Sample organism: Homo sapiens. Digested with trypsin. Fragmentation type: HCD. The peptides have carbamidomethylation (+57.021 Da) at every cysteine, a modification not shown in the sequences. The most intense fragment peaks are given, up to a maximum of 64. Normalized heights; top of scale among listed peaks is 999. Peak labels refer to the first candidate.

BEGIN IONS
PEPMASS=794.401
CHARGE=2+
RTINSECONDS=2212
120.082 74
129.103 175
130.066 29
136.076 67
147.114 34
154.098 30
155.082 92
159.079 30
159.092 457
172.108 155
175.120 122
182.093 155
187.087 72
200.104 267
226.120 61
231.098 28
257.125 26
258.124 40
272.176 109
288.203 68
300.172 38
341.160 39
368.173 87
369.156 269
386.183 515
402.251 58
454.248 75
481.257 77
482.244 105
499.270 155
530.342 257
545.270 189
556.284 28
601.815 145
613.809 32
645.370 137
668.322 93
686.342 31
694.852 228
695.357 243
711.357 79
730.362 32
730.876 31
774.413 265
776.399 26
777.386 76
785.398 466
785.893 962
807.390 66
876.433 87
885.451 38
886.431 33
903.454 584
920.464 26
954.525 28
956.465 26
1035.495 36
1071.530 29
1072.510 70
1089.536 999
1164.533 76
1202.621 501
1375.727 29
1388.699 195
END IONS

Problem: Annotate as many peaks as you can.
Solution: y1 +R 175.120 | y2 +L 288.203 | y3 +N 402.251 | y4 +K 530.342 | y5 +D 645.370 | y6 +E 774.413 | y7 +E 903.454 | y8 +W 1089.536 | y8 2+ 545.270 | y9 +L 1202.621 | y9 2+ 601.815 | y10 +W 1388.699 | y10 2+ 694.852 | b2 +QA 200.104 | b3 +W 386.183 | b4 +L 499.270 | y7-H2O 885.451 | y7-NH3 886.431 | y8-H2O 1071.530 | y8-NH3 1072.510 | y10-NH3 2+ 686.342 | b2-H2O 182.093 | b3-H2O 368.173 | b3-NH3 369.156 | b4-H2O 481.257 | b4-NH3 482.244 | b5-NH3 668.322 | a2 172.108 | precursor-H2O 2+ 785.398 | precursor-NH3 2+ 785.893 | AW internal 258.124 | WL-CO internal 272.176 | WL internal 300.172 | imm(W) 159.092 | y10 2+ 13C 695.357

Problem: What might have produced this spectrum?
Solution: {"QAWLWEEDKNLR": "99%"}

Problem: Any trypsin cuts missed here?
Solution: The peptide has 1, after K9.

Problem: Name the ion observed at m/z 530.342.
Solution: The ion y4 gives the peak at m/z 530.342; it corresponds to the last 4 residues (KNLR), charge 1+.